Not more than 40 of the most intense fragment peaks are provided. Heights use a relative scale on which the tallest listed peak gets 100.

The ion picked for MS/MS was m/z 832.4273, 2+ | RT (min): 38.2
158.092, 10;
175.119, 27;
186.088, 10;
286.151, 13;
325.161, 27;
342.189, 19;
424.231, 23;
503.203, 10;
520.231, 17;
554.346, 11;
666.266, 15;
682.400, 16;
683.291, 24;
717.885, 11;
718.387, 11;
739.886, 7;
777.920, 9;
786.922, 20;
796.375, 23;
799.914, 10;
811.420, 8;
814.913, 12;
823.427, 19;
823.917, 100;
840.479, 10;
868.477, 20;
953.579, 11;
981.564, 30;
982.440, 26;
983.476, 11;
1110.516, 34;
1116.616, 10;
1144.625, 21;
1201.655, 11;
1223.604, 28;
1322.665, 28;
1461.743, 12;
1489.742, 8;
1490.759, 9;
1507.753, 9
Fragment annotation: [(175.119, "y1 +R"), (520.231, "y4 +GC(+57.02)Q"), (683.291, "y5 +Y"), (796.375, "y6 +L"), (982.440, "y7 +W"), (1110.516, "y8 +Q"), (1223.604, "y9 +I"), (1322.665, "y10 +V"), (739.886, "y11^2 +R"), (186.088, "b2 +NA"), (342.189, "b3 +R"), (554.346, "b5 +VI"), (682.400, "b6 +Q"), (868.477, "b7 +W"), (981.564, "b8 +L"), (1144.625, "b9 +Y"), (1201.655, "b10 +G"), (1489.742, "b12 +C(+57.02)Q"), (286.151, "y2-NH3"), (503.203, "y4-NH3"), (666.266, "y5-NH3"), (1461.743, "y11-NH3"), (325.161, "b3-NH3"), (424.231, "b4-NH3"), (158.092, "a2"), (840.479, "a7"), (823.427, "precursor-H2O^2"), (823.917, "precursor-NH3^2")]
Candidate: NARVIQWLYGC(+57.02)QR
Certainty: 99%
Mods: carbamidomethylation on C11; Chemical formula: C73H114N24O19S; Calculated mass: 1662.8413 Da; Error: -0.7 ppm; Share of listed intensity explained: 82%; Bond coverage: 10 of 12; Precursor neutral mass: 1662.840 Da; Order taken from the database: N1-A2, C11-Q12

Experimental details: Sample details: run type: standard. For these spectra the fragmentation method was HCD. These are synthetic peptides, not a digest.